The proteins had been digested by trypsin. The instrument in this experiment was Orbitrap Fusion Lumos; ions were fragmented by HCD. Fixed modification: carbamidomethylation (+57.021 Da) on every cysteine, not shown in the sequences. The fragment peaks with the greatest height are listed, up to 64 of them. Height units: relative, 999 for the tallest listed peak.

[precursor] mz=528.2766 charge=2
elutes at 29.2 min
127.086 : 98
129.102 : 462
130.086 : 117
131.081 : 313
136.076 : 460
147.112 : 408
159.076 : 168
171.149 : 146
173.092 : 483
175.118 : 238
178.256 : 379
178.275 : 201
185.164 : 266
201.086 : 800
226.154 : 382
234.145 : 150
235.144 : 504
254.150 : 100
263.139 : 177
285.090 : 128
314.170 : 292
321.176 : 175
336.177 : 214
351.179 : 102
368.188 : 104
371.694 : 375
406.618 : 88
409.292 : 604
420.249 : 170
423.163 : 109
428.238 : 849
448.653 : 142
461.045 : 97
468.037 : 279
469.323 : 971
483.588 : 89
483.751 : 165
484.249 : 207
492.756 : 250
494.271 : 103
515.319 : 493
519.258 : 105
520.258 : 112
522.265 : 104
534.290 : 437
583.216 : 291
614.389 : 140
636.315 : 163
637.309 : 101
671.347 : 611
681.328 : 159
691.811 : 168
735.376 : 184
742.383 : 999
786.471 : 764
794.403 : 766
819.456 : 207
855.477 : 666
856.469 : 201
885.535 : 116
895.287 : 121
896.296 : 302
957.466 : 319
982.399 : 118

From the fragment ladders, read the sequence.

Precursor: m/z 528.2766; charge: 2+; neutral mass: 1054.539 Da.

For the y series, read from the C-terminus and start from water plus a proton (19.018):
y1 147.112: +128.094 = K
y2 234.145: +87.033 = S
y3 321.176: +87.031 = S
y4 420.249: +99.073 = V
y5 534.290: +114.041 = N
y6 671.347: +137.057 = H
y7 742.383: +71.036 = A
y8 855.477: +113.094 = L/I
From the last y ion to the whole peptide (MH+): 200.07 = perhaps A + E (order unknown)

b series read N-terminus first; origin at a proton (1.007):
b2 201.086: +200.079 = perhaps A + E (order unknown)
b3 314.170: +113.084 = L/I
b5 522.265: +208.095 = perhaps A + H (order unknown)
b6 636.315: +114.050 = N
b7 735.376: +99.061 = V
Gap from the last b ion to MH+ - H2O: 302.16 = unidentified residues

Combined: {200.079}LAHNVSSK. These steps give only the mass of each gap. Each L may be isoleucine.

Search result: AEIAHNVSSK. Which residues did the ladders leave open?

The gap of 200.079 is AE, calculated 200.080.
The peptide's calculated mass is 1054.541 Da.

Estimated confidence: 0.99
Annotated peaks: 129.102 -> y1-H2O | 130.086 -> y1-NH3 | 147.112 -> y1 | 173.092 -> a2 | 201.086 -> b2 | 234.145 -> y2 | 314.170 -> b3 | 321.176 -> y3 | 336.177 -> y6++ | 351.179 -> int(HNV) | 368.188 -> b7++ | 371.694 -> y7++ | 420.249 -> y4 | 428.238 -> y8++ | 483.751 -> y9-H2O++ | 484.249 -> y9-NH3++ | 492.756 -> y9++ | 494.271 -> a5 | 522.265 -> b5 | 534.290 -> y5 | 636.315 -> b6 | 671.347 -> y6 | 735.376 -> b7 | 742.383 -> y7 | 855.477 -> y8